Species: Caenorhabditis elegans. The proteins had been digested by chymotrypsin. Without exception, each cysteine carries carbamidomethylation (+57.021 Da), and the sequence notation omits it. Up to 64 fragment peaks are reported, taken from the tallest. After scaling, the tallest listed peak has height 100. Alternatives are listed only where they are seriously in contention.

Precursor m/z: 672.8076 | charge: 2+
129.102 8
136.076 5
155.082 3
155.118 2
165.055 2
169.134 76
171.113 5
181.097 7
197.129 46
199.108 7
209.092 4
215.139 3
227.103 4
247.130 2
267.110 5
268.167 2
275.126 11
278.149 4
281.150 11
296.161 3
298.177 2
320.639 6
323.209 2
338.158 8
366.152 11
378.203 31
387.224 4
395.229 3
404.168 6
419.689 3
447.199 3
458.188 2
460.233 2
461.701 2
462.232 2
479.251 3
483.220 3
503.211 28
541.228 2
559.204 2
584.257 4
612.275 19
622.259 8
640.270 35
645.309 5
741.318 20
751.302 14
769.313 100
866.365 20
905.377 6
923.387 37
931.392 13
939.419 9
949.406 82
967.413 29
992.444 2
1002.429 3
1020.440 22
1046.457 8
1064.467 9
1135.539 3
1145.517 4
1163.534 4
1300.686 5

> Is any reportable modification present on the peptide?
No reportable modification.

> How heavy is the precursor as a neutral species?
In daltons, 1343.601, from (m/z − 1.00728) × 2.

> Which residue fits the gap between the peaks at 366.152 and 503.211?
Taking the difference yields 137.059, in agreement with histidine (H), residue mass 137.059.

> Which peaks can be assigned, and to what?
{"281.150": "y2", "378.203": "y3", "479.251": "y4", "366.152": "b5", "503.211": "b6", "640.270": "b7", "320.639": "b7++", "769.313": "b8", "866.365": "b9", "967.413": "b10", "1064.467": "b11", "1163.534": "b12", "622.259": "b7-H2O", "751.302": "b8-H2O", "949.406": "b10-H2O", "1046.457": "b11-H2O", "1145.517": "b12-H2O", "338.158": "a5", "612.275": "a7", "741.318": "a8", "939.419": "a10", "1135.539": "a12", "169.134": "int(PV-CO)", "171.113": "int(PT-CO)", "181.097": "int(PT-H2O)", "197.129": "int(PV)", "199.108": "int(PT)", "209.092": "int(EP-H2O)", "227.103": "int(EP)", "247.130": "int(HH-CO)", "267.110": "int(HE)", "275.126": "int(HH)", "278.149": "int(PTP-H2O)", "296.161": "int(PTP)", "298.177": "int(TPV)", "395.229": "int(PTPV)", "404.168": "int(HHE)", "541.228": "int(HHHE)", "136.076": "immonium Y"}

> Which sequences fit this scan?
GGGGHHHEPTPVY, 99%

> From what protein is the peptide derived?
Pyr_redox_2 domain-containing protein (wah-1, Q9U229), residues 32 to 44.

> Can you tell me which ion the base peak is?
mz=769.313; ion=b8; description=the first 8 residues (GGGGHHHE), charge 1+

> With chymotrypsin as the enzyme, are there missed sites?
The peptide contains none.

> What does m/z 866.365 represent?
m/z 866.365 = b9; the first 9 residues (GGGGHHHEP), charge 1+.